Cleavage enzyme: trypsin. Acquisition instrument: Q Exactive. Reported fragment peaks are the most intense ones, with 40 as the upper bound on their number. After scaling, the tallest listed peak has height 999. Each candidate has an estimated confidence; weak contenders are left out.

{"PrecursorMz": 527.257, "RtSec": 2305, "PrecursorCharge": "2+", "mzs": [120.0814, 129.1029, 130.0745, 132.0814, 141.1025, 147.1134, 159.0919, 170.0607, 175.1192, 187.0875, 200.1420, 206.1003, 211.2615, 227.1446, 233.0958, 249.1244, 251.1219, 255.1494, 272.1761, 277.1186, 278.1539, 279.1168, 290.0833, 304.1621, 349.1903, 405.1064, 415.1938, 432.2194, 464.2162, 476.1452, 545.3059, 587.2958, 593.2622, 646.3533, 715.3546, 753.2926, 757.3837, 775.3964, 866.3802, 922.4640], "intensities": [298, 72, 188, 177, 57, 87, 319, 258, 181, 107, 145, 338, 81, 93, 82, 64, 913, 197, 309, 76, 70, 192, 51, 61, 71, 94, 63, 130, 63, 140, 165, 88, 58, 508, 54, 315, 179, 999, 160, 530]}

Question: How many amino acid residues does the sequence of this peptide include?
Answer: 8 residues.

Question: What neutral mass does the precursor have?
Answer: 1052.499 Da, which is the difference m/z − 1.00728 multiplied by 2.

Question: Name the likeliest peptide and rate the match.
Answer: MFETLQER (confidence 99%)

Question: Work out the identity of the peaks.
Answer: 775.3964 y6, 251.1219 a2, 922.4640 y7, 646.3533 y5, 120.0814 immonium F, 279.1168 b2, 175.1192 y1, 757.3837 y6-18, 545.3059 y4, 432.2194 y3, 277.1186 FE internal, 249.1244 FE-28 internal, 415.1938 y3-17, 304.1621 y2
Likely co-fragmented peptide: WIC(+57.02)EDAMK, charge 2, m/z 526.73; its peaks: 147.1134 y1, 278.1539 y2, 349.1903 y3, 464.2162 y4, 593.2622 y5, 753.2926 y6, 866.3802 y7